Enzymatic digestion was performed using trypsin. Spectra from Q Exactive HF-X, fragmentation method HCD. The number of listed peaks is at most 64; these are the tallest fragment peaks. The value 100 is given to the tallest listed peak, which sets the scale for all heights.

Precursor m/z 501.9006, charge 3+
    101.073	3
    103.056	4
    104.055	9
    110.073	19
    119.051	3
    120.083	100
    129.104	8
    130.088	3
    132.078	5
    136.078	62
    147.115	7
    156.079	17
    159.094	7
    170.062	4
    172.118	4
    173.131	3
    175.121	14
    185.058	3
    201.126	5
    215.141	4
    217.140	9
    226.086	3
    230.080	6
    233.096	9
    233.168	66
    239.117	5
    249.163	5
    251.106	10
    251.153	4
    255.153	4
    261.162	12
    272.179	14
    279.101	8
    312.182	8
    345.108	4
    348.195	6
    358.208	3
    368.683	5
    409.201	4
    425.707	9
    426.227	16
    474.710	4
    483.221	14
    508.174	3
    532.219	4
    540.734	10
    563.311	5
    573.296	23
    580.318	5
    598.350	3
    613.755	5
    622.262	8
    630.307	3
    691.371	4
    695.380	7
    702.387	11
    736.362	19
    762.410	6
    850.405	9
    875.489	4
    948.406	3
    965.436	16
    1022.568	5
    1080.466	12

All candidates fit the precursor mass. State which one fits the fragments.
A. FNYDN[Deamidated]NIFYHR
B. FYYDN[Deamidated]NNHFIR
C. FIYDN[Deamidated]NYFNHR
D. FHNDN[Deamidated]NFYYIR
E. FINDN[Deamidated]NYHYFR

Option C.

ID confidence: 99%
Fragment matches: H immonium = 110.073, F immonium = 120.083, Y immonium = 136.078, y1 = 175.121, int. N[Deamidated]N = 230.080, a2 = 233.168, int. YD-CO = 251.106, b2 = 261.162, int. YD = 279.101, y2 = 312.182, int. DN[Deamidated]N = 345.108, y5++ = 368.683, y3-NH3 = 409.201, y6++ = 425.707, y3 = 426.227, y7-NH3++ = 474.710, y7++ = 483.221, int. YDN[Deamidated]N = 508.174, y8-NH3++ = 532.219, y8++ = 540.734, y4 = 573.296, y9-NH3++ = 613.755, y9++ = 622.262, y5 = 736.362, y6 = 850.405, y7-NH3 = 948.406, y7 = 965.436, y8 = 1080.466